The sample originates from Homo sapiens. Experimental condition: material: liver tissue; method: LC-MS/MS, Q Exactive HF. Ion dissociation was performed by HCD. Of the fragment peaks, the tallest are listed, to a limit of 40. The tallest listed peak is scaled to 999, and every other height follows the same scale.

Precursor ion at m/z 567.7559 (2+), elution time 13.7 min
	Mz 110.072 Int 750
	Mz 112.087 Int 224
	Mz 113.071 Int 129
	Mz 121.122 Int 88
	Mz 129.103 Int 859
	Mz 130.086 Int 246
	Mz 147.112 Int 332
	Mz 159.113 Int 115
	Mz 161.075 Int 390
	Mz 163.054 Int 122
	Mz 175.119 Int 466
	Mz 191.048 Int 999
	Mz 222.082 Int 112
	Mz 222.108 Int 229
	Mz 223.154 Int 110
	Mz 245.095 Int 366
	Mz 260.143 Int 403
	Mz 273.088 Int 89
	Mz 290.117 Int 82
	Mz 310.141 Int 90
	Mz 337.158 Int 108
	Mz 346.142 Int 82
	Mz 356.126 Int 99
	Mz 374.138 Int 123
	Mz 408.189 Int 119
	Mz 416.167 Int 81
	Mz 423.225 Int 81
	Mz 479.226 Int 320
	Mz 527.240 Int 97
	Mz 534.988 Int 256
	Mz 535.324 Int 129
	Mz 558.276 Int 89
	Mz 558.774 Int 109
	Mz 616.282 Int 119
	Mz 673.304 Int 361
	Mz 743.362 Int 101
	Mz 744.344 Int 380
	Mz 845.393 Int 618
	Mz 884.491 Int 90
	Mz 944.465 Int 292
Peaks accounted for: y1 = 147.112; y3 = 408.189; y4 = 479.226; y5 = 616.282; y6 = 673.304; y6++ = 337.158; y7 = 744.344; y8 = 845.393; y9 = 944.465; b1 = 191.048; b2 = 290.117; y1-H2O = 129.103; y1-NH3 = 130.086; a1 = 163.054; imm. H = 110.072
Possible identities:
1. [Carbamyl]-M[Oxidation]VTAGHAC[Carbamidomethyl]TK: very high
Modifications: carbamylation on the N-terminus, oxidation on M1 and carbamidomethylation on C8; Molecular formula: C44H75N15O16S2; Calculated monoisotopic mass: 1133.4958 Da; Mass error: +1.3 ppm; Protein's organism: Homo sapiens; Measured neutral mass: 1133.497 Da; Stretches of unproven order: C8-T9